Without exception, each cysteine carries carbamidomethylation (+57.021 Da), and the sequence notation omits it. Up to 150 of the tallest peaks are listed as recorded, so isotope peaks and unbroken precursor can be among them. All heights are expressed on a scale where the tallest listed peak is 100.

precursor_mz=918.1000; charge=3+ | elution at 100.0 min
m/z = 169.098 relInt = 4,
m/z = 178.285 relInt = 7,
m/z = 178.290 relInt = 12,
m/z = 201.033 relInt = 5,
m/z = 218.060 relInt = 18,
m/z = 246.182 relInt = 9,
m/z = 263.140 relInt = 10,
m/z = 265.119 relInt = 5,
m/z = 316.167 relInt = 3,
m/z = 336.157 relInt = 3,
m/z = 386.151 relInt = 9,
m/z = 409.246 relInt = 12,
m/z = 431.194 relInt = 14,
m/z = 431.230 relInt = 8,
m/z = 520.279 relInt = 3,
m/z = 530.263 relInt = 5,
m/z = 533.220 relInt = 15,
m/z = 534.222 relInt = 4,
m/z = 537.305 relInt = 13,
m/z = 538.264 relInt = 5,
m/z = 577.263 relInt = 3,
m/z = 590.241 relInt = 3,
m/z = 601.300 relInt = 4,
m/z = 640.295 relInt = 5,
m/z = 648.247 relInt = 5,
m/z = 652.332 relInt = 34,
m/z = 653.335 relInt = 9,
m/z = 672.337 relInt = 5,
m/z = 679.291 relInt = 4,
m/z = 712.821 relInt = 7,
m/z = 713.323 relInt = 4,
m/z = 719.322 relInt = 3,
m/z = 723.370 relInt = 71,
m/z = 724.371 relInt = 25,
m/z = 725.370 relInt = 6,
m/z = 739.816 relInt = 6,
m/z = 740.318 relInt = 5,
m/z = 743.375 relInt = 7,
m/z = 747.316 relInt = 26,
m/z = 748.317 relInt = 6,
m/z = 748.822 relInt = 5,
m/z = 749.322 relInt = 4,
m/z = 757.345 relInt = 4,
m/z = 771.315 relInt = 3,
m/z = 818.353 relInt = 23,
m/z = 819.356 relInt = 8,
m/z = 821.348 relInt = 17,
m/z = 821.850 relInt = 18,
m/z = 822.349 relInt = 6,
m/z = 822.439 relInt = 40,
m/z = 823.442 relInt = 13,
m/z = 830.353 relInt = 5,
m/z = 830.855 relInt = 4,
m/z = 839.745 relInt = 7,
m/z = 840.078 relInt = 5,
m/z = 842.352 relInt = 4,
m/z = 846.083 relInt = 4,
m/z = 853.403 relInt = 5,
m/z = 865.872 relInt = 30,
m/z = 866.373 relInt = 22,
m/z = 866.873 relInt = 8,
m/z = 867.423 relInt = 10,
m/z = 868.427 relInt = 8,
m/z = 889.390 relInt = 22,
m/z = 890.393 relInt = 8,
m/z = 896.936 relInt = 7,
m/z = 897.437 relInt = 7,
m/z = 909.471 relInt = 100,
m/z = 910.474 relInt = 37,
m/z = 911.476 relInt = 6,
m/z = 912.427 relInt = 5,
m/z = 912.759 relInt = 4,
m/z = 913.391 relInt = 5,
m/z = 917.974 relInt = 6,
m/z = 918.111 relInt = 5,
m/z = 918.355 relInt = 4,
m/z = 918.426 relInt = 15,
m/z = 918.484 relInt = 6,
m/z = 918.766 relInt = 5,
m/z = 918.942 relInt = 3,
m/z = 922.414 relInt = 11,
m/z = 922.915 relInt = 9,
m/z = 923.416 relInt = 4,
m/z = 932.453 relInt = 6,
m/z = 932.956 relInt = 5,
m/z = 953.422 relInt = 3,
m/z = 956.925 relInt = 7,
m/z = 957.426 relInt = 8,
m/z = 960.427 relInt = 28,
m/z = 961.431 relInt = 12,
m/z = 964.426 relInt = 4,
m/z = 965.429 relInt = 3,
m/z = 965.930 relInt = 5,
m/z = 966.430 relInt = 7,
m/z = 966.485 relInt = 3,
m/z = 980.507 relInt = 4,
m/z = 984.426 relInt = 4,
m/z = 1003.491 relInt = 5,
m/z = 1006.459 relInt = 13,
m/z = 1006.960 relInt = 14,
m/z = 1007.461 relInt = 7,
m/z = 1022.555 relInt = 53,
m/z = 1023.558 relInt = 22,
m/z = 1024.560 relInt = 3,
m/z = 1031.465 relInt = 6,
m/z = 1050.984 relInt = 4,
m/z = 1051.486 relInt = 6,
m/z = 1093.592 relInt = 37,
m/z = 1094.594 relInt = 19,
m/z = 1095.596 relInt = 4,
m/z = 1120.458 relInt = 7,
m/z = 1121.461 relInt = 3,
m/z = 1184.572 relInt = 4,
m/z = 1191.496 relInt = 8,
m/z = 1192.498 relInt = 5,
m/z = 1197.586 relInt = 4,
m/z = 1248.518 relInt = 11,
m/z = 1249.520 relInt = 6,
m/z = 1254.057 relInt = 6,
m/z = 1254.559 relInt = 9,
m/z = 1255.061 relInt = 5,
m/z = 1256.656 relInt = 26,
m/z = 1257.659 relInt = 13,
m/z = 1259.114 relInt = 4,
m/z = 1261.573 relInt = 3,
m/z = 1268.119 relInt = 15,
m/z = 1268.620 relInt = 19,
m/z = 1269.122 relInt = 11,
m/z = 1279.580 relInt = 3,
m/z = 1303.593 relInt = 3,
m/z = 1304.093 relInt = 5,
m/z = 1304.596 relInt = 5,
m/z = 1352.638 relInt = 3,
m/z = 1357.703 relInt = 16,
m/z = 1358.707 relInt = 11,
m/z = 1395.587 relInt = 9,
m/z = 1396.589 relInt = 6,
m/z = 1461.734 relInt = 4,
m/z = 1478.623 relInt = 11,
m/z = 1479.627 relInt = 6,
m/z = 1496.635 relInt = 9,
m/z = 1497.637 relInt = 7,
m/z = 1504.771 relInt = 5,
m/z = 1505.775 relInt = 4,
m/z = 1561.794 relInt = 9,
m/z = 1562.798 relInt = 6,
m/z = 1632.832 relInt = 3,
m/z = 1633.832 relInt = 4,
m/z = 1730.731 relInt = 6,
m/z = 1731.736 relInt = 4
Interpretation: GCPAFDVAAACAGFTYALSVADQYVK (99%)
Modifications: only the fixed ones; Calculated monoisotopic mass: 2751.2673 Da; Precursor mass error: +4.0 ppm; Cleavages seen: 22 of 25; Measured neutral mass: 2751.278 Da; Order not shown by the fragments: G1-C2, P3-A4, V25-K26
Annotated peaks: 169.098 (internal PA), 218.060 (b2), 246.182 (y2), 263.140 (internal YV), 265.119 (internal TY), 316.167 (internal PAF), 336.157 (internal TYA), 386.151 (b4), 409.246 (y3), 431.194 (internal PAFD), 520.279 (y4-NH3), 530.263 (internal PAFDV), 533.220 (b5), 534.222 (b5 13C), 537.305 (y4), 601.300 (internal PAFDVA), 648.247 (b6), 652.332 (y5), 653.335 (y5 13C), 719.322 (a7), 723.370 (y6), 724.371 (y6 13C), 725.370 (y6 13C2), 747.316 (b7), 748.317 (b7 13C), 749.322 (b7 13C2), 818.353 (b8), 819.356 (b8 13C), 822.439 (y7), 823.442 (y7 13C), 889.390 (b9), 890.393 (b9 13C), 896.936 (y16(2+)), 897.437 (y16(2+) 13C), 909.471 (y8), 910.474 (y8 13C), 911.476 (y8 13C2), 912.427 (p-NH3(3+)), 912.759 (p-NH3(3+) 13C), 932.453 (y17(2+)), 932.956 (y17(2+) 13C), 960.427 (b10), 961.431 (b10 13C), 1003.491 (y19(2+)), 1022.555 (y9), 1023.558 (y9 13C), 1024.560 (y9 13C2), 1093.592 (y10), 1094.594 (y10 13C), 1095.596 (y10 13C2), 1120.458 (b11), 1121.461 (b11 13C), 1191.496 (b12), 1192.498 (b12 13C), 1248.518 (b13), 1249.520 (b13 13C), 1256.656 (y11), 1257.659 (y11 13C), 1259.114 (y24-H2O(2+)), 1268.119 (y24(2+)), 1268.620 (y24(2+) 13C), 1269.122 (y24(2+) 13C2), 1357.703 (y12), 1358.707 (y12 13C), 1395.587 (b14), 1396.589 (b14 13C), 1478.623 (b15-H2O), 1479.627 (b15-H2O 13C), 1496.635 (b15), 1497.637 (b15 13C), 1504.771 (y13), 1505.775 (y13 13C), 1561.794 (y14), 1562.798 (y14 13C), 1632.832 (y15), 1633.832 (y15 13C), 1730.731 (b17), 1731.736 (b17 13C)

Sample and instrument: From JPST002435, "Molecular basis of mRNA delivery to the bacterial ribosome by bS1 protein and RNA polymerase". The biological source of the sample is Escherichia coli. The sample: fraction: peptide SEC fraction 8. Digestion protease: trypsin. The peptide ions were fragmented by HCD; the mass spectrometer was Orbitrap Fusion Lumos.